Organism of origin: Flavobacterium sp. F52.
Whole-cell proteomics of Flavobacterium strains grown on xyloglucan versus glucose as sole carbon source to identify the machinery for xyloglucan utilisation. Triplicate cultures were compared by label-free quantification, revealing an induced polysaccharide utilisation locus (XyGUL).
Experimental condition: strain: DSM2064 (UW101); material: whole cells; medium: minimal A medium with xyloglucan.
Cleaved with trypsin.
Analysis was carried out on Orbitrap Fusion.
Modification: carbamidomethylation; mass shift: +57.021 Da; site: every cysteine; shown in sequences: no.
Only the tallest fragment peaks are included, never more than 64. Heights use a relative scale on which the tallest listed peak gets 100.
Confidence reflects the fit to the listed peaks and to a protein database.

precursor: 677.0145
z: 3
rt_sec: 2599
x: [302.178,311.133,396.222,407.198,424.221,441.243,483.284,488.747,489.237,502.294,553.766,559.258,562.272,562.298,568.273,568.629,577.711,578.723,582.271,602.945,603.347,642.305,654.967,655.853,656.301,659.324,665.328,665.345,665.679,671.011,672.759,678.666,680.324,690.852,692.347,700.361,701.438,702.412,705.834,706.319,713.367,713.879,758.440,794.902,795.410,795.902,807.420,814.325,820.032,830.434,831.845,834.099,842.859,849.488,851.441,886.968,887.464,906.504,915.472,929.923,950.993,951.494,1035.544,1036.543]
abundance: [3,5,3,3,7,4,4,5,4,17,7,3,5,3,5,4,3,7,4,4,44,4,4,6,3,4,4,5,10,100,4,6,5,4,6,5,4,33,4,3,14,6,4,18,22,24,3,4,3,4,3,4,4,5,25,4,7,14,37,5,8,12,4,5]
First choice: QAGALYDKFEGFVTDLVR (very high, 99%)
Modifications: none | Chemical formula: C93H141N23O28 | Mass error: -4.9 ppm | Share of listed intensity explained: 70% | Backbone bonds with an ion: 14 of 17 | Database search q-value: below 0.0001 | Order not shown by the fragments: D15-R18
Explained peaks:
y4 502.294
y5 603.347
y5^2 302.178
y6 702.412
y7 849.488
y8 906.504
y9 1035.544
y11^2 655.853
y12^2 713.367
y13^2 794.902
y14^2 851.441
y15^2 886.968
y16^2 915.472
y17^2 950.993
b5 441.243
b8^2 424.221
b10^2 562.272
b4-17 311.133
b9-18^2 488.747
b9-17^2 489.237
b10-17^2 553.766
b11-17^2 582.271
precursor-18^3 671.011
y13^2 M+1 795.410
y15^2 M+1 887.464
y17^2 M+1 951.494
y9 M+1 1036.543